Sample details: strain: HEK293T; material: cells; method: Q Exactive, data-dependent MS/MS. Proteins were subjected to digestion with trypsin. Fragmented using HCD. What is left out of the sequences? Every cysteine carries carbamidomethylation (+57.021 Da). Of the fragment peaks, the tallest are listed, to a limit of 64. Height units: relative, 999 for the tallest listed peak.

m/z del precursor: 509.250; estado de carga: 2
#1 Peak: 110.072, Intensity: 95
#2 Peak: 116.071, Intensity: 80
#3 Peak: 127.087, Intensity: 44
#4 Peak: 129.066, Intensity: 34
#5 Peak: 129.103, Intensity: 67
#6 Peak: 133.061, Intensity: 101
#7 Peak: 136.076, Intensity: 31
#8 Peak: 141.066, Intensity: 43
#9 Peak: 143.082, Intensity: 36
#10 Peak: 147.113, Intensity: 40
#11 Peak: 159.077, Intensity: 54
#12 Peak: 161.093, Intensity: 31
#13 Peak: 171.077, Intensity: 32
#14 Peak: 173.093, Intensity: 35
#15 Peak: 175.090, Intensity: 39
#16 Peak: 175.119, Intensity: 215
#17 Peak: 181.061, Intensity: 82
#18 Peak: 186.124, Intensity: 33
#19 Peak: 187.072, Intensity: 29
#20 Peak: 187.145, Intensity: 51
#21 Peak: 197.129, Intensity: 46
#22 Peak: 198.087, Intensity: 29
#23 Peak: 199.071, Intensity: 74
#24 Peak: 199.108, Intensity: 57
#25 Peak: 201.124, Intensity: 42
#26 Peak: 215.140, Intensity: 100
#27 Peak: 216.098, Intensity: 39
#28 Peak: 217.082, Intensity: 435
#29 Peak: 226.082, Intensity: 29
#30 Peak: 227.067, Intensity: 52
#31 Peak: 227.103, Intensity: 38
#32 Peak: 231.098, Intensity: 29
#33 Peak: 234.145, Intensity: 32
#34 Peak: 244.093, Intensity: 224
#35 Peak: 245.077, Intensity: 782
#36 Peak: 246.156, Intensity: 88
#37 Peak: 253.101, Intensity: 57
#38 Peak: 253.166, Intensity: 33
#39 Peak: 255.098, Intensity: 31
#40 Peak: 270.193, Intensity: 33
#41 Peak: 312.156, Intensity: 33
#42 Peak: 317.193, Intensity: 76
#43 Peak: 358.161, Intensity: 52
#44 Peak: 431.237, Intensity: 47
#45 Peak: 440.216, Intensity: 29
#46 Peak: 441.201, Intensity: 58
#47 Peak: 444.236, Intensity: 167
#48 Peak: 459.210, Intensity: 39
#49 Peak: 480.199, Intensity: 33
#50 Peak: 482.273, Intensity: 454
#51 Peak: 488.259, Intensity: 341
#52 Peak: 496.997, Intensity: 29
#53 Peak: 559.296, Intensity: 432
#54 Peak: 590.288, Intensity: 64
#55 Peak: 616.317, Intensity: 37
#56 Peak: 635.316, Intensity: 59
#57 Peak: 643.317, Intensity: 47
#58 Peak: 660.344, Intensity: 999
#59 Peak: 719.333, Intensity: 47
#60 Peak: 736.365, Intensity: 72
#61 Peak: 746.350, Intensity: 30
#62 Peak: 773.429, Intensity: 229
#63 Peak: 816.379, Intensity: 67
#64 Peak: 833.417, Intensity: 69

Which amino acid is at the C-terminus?
R = arginine.

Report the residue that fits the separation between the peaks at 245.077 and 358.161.
The gap comes to 113.084. The residue that fits is leucine or isoleucine (L/I), residue mass 113.084.

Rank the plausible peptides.
  DQ[Deamidated]ITAGNAAR 0.90

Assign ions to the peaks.
y1 175.119
y2 246.156
y3 317.193
y4 431.237
y5 488.259
y6 559.296
y7 660.344
y8 773.429
b2 245.077
b3 358.161
b4 459.210
y7-NH3 643.317
b2-H2O 227.067
b4-H2O 441.201
a2 217.082
int. AG 129.066
int. AA 143.082
int. TA 173.093
int. IT-CO 187.145
int. IT-H2O 197.129
int. IT 215.140

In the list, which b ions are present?
b2, b3 and b4.